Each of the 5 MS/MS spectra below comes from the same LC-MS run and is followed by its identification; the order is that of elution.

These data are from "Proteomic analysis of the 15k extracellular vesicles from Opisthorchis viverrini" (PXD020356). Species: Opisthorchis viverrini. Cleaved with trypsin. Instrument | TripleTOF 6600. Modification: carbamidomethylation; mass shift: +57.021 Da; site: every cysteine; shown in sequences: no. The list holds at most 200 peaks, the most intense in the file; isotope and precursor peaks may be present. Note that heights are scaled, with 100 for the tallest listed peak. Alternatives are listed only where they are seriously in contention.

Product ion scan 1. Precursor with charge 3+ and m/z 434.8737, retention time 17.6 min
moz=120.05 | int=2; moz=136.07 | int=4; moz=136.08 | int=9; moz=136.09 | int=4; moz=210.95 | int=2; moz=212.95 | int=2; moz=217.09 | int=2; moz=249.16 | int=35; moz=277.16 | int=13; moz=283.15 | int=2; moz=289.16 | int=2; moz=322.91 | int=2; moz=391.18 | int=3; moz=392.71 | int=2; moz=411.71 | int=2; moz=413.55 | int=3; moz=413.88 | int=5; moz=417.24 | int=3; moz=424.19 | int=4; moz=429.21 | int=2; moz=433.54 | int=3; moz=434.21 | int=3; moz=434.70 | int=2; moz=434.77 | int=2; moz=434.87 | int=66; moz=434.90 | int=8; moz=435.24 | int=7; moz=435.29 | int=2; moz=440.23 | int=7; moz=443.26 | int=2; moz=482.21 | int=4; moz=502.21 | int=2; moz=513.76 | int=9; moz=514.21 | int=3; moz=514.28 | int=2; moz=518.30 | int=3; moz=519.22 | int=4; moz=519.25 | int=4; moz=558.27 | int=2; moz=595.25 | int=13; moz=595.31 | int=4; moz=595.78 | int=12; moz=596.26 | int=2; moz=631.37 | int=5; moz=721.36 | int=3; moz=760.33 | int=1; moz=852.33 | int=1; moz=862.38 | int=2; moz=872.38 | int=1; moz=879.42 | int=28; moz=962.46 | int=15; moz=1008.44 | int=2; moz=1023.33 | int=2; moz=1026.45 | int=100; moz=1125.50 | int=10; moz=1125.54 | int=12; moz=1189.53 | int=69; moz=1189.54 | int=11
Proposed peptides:
* LYM(ox)GFRPSCR (probable)
Annotated peaks: imm(Y) = 136.08, a2 = 249.16, b2 = 277.16, y6^2 = 411.71, b3 = 424.19, p-NH3^3 = 429.21, p^3 = 434.87, y4-NH3 = 502.21, y7-NH3 = 862.38, y7 = 879.42, y8-H2O = 1008.44, y8 = 1026.45, y9 = 1189.53

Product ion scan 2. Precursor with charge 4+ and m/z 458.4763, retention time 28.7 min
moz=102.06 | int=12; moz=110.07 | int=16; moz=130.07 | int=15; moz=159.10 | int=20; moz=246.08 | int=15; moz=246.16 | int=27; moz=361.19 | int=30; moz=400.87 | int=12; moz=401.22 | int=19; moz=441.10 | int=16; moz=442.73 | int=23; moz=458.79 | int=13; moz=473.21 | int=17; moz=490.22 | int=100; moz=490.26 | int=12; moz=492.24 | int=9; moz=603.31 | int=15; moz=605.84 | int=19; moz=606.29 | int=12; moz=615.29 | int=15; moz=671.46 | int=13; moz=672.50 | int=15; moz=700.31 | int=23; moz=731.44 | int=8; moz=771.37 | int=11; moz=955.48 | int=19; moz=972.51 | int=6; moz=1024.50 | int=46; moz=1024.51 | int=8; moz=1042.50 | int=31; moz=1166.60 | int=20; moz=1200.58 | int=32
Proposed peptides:
* RDTFNHLASWLEDAR (confident)
Annotated peaks: imm(H) = 110.07, imm(W) = 159.10, y2 = 246.16, y3 = 361.19, b7^2 = 442.73, y4 = 490.22, y5 = 603.31, b10-NH3^2 = 606.29, b6 = 771.37, b8 = 955.48, b9-H2O = 1024.50, b9 = 1042.50

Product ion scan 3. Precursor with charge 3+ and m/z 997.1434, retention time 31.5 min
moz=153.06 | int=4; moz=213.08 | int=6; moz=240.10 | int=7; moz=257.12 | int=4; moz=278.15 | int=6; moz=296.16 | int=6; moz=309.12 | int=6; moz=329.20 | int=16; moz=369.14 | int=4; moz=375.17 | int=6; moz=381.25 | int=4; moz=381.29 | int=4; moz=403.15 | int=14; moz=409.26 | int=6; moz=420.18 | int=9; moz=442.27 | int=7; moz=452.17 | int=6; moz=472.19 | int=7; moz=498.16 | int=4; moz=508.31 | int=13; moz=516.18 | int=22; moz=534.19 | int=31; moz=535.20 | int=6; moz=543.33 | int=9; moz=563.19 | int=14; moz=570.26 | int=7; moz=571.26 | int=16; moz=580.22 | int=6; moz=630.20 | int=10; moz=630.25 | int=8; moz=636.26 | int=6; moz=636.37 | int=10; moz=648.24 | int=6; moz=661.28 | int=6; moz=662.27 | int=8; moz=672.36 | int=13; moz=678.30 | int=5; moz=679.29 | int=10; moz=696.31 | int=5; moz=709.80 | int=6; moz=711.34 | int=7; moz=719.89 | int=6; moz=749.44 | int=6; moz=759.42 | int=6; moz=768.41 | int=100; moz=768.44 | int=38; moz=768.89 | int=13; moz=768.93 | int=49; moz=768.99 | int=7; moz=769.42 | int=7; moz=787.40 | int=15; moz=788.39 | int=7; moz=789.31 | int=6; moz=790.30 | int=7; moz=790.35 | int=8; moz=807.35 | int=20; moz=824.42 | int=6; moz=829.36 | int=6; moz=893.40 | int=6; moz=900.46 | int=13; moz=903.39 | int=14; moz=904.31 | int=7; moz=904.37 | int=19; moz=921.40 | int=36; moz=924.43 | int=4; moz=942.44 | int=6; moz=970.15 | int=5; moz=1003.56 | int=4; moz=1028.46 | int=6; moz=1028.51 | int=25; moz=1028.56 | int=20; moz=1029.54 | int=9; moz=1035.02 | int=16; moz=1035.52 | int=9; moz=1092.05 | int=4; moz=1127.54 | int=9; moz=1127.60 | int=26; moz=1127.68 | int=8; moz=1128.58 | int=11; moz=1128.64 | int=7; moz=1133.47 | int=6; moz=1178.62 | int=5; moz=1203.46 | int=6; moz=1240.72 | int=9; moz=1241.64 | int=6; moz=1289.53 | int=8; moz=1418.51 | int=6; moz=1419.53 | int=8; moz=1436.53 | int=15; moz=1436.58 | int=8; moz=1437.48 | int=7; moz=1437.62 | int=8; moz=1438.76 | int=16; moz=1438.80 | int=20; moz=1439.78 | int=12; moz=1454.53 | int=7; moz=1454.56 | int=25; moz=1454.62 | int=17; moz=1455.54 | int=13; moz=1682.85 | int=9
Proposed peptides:
* QQYCVQNPDSSM(ox)PPTLVQLDETLGPR (confident)
Annotated peaks: b2-NH3 = 240.10, b2 = 257.12, int(PPT) = 296.16, b3-NH3 = 403.15, b3 = 420.18, y4 = 442.27, int(PPTLV) = 508.31, int(PDSSM(ox)) = 534.19, y5 = 543.33, b4-NH3 = 563.19, b4 = 580.22, int(PPTLVQ) = 636.37, b5-H2O = 661.28, b5-NH3 = 662.27, y6 = 672.36, b5 = 679.29, y13^2 = 719.89, y14-H2O^2 = 759.42, y14^2 = 768.41, y7 = 787.40, b6 = 807.35, y8 = 900.46, b7-H2O = 903.39, b7-NH3 = 904.37, b7 = 921.40, y9 = 1028.51, y19^2 = 1035.02, y19^2 isotope = 1035.52, y20^2 = 1092.05, y10 = 1127.60, b9 = 1133.47, b10-NH3 = 1203.46, b11-H2O = 1289.53, b12-H2O = 1436.58, y13 = 1438.80, b12 = 1454.56, y15 = 1682.85

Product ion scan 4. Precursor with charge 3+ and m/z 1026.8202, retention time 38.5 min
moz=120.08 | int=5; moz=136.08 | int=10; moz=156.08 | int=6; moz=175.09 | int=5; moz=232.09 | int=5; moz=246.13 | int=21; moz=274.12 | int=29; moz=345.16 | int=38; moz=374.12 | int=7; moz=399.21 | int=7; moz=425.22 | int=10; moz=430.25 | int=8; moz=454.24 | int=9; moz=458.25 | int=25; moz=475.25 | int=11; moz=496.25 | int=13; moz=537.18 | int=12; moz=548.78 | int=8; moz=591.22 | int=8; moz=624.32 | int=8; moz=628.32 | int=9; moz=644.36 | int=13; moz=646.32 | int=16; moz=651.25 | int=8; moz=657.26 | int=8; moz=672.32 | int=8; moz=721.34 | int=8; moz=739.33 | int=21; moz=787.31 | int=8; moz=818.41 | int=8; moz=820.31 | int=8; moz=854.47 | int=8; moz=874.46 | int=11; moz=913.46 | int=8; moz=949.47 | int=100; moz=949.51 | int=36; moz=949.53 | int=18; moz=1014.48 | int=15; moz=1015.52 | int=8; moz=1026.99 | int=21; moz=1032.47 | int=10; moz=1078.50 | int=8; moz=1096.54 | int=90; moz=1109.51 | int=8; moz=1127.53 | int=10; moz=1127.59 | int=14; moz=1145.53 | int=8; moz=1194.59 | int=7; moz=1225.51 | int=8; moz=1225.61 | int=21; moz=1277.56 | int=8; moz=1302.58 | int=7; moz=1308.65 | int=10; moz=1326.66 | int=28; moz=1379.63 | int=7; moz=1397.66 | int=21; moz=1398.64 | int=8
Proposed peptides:
* CLAITSLDGTIYGNSDATEFPLDQAFMK (probable)
Annotated peaks: imm(F) = 120.08, imm(Y) = 136.08, a2 = 246.13, b2 = 274.12, b3 = 345.16, y3 = 425.22, b4 = 458.25, y8^2 = 475.25, y9^2 = 548.78, y5 = 624.32, b6-H2O = 628.32, b6 = 646.32, y6-H2O = 721.34, y6 = 739.33, b9-H2O = 913.46, y8 = 949.47, b10-H2O = 1014.48, y9 = 1096.54, b11-H2O = 1127.59, y10 = 1225.61, y24-NH3^2 = 1302.58, b12 = 1308.65, y11 = 1326.66, y12 = 1397.66

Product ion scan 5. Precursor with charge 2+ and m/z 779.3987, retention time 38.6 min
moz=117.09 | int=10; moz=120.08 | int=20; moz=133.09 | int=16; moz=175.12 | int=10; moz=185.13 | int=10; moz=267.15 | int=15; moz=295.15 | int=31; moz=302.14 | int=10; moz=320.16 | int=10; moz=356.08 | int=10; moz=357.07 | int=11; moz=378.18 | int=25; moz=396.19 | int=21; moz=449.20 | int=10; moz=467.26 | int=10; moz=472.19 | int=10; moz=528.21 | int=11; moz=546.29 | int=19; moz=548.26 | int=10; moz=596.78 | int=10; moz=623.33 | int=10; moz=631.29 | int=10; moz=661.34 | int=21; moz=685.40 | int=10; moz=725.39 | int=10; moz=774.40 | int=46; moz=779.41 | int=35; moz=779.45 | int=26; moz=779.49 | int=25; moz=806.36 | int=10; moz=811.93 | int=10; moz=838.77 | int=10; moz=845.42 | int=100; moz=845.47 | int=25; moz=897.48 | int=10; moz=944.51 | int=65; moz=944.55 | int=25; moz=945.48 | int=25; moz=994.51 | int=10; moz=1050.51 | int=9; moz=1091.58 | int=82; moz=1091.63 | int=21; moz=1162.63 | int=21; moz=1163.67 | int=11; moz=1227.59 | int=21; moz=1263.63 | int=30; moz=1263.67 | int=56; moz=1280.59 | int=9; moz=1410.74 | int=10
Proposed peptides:
* FFTAFVALDELER (confident)
Annotated peaks: imm(F) = 120.08, y1 = 175.12, int(AL) = 185.13, a2 = 267.15, b2 = 295.15, b3-H2O = 378.18, b3 = 396.19, y4 = 546.29, y11-H2O^2 = 623.33, y6 = 774.40, p^2 = 779.41, y7 = 845.42, b8 = 897.48, y8 = 944.51, b9-H2O = 994.51, y9 = 1091.58, y10 = 1162.63, y11 = 1263.67, y12 = 1410.74